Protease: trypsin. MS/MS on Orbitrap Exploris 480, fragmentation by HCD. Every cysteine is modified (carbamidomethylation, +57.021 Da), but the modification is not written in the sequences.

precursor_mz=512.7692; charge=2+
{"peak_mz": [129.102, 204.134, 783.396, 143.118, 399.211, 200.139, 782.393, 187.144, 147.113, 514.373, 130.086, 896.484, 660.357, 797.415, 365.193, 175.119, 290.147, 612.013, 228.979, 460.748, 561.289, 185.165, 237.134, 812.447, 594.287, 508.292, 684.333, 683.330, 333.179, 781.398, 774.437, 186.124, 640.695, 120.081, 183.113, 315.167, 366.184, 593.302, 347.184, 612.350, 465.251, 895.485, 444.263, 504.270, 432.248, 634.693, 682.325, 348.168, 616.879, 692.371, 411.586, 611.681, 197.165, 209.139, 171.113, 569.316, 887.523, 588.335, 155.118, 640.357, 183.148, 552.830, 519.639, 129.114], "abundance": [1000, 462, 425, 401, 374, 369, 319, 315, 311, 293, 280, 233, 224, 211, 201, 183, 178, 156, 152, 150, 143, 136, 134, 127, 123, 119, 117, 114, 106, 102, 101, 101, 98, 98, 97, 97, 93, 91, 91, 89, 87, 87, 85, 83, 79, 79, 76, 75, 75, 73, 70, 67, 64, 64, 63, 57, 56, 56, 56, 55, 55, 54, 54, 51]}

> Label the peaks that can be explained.
- 129.102: y1-H2O+
- 130.086: y1-NH3+
- 147.113: y1+
- 186.124: y2-H2O+
- 200.139: a2+
- 204.134: y2+
- 315.167: y3-H2O+
- 333.179: y3+
- 347.184: b3-H2O+
- 348.168: b3-NH3+
- 365.193: b3+
- 399.211: y7++
- 432.248: y4+
- 561.289: y5+
- 593.302: b5+
- 660.357: y6+
- 692.371: b6+
- 797.415: y7+

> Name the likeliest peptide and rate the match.
  NLHVEVEGK - 90%

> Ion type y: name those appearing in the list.
y1, y2, y3, y4, y5, y6 and y7.

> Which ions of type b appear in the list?
b3, b5 and b6.

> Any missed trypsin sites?
No site was missed.

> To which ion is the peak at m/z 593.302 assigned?
m/z 593.302 is identified as b5+, representing the first 5 residues (NLHVE), charge 1+.